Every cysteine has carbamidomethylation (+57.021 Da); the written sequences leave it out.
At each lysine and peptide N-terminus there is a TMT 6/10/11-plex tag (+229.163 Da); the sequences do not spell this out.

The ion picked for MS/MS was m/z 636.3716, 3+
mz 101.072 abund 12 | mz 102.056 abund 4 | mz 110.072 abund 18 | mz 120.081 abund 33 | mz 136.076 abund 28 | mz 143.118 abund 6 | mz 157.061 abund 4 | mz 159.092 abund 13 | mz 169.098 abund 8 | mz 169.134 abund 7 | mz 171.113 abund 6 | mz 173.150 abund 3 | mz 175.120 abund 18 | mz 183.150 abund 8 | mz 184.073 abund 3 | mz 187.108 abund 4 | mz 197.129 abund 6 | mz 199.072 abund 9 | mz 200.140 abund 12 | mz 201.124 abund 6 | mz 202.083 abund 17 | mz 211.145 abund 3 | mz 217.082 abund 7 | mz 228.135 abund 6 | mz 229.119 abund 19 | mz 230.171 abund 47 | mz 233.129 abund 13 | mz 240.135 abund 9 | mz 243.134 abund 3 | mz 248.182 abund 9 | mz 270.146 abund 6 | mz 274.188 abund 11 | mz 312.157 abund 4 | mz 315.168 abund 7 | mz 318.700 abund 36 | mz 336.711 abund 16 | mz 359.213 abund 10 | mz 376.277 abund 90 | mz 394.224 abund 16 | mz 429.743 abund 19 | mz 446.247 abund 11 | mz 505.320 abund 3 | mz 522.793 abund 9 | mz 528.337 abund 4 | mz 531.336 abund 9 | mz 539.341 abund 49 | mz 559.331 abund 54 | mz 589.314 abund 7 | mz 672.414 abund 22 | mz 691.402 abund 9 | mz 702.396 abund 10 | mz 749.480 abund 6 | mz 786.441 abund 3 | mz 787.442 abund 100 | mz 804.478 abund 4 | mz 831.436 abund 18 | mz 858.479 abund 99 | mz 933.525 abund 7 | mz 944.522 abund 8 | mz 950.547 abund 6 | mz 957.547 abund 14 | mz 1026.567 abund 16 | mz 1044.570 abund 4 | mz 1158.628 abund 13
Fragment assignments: y1 = 376.277; y2 = 539.341; y3++ = 318.700; y4 = 749.480; y6 = 950.547; b1 = 359.213; b2 = 446.247; b3 = 559.331; b4 = 672.414; b5 = 787.442; b6 = 858.479; b7 = 957.547; b9 = 1158.628; y6-NH3 = 933.525; b8-H2O = 1026.567; a3 = 531.336; internal AV-CO = 143.118; internal VS-H2O = 169.098; internal AV = 171.113; internal LP-CO = 183.150; internal SN-H2O = 184.073; internal VS = 187.108; internal NL-CO = 200.140; internal SL = 201.124; internal SN = 202.083; internal LP = 211.145; internal NL = 228.135; internal LD = 229.119; internal SNL = 315.168; immonium E = 102.056; immonium Y = 136.076; whole tag = 230.171
Best hit: ESLLDAVSNLPYK (secure)
Modifications: only the fixed ones | Chemical formula: C81[13C]8H145N17[15N]2O26 | Cleavages seen: 11 of 12 | Protein match: Collagen alpha-1(XII) chain (col12a1a, I3JMU3) | Position in protein: 1254-1266 | Species: Oreochromis niloticus

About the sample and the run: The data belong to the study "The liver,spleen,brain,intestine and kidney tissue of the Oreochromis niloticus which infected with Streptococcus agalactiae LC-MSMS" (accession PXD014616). The sample derives from Oreochromis niloticus niloticus. Tissue lysis in urea/SDS, reduction, alkylation, trypsin digestion, TMT labelling, pooling, high-pH reversed-phase fractionation, then nanoLC C18 with Q Exactive MS/MS (m/z 350-1300). The digestion used trypsin. Instrument and fragmentation method: Q Exactive, HCD.